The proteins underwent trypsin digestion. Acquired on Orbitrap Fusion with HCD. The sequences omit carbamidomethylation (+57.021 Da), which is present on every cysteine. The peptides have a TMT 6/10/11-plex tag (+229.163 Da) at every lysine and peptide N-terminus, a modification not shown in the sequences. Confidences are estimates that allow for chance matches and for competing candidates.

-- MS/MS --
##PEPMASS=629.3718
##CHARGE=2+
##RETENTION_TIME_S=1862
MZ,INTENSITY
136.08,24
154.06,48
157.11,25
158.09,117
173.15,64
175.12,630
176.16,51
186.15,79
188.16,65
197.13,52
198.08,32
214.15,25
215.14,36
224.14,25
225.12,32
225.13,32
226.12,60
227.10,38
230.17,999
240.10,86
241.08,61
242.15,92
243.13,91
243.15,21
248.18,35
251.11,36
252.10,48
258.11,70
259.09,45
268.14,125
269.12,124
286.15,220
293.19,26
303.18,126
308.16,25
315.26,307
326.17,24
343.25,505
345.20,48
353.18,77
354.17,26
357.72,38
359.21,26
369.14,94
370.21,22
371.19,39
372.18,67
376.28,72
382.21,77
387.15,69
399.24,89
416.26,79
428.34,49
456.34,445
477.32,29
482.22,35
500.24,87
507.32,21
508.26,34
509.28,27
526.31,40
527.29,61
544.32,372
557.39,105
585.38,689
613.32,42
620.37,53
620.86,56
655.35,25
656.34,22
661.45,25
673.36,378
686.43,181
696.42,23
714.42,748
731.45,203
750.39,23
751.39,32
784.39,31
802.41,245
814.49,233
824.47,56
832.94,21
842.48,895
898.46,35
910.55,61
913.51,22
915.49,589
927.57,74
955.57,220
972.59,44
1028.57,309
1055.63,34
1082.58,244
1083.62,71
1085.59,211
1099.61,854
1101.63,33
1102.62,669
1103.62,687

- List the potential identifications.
  #1 LLEEQLQR | near certain

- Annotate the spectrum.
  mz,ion
230.17,cleaved tag
842.48,b5
714.42,b4
585.38,b3
175.12,y1
915.49,y7
343.25,b1
456.34,b2
673.36,y5
544.32,y4
315.26,a1
802.41,y6
814.49,a5
955.57,b6
286.15,y2-17
686.43,a4
303.18,y2
158.09,y1-17
557.39,a3
369.14,int. EEQ-18
242.15,int. QL
243.13,int. LE
399.24,y3-17
500.24,int. LEEQ
240.10,int. EQ-18
416.26,y3
353.18,int. EQL-18
927.57,a6
1083.62,b7
258.11,int. EQ
387.15,int. EEQ
372.18,int. LEE
241.08,int. EE-18
527.29,y4-17
620.86,precursor-17^2
824.47,b5-18
620.37,precursor-18^2
428.34,a2
259.09,int. EE
526.31,y4-18
371.19,int. EQL
215.14,int. LE-28
898.46,y7-17
1055.63,a7
225.12,int. LE-18
784.39,y6-18
354.17,int. LEE-18
655.35,y5-18
214.15,int. QL-28
157.11,y1-18
696.42,b4-18
656.34,y5-17
370.21,int. QLQ

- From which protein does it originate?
  Kinectin 1 (Ktn1, A0A8I6A4W2), residues 686 to 693.

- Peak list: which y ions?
  y1, y2, y3, y4, y5, y6 and y7.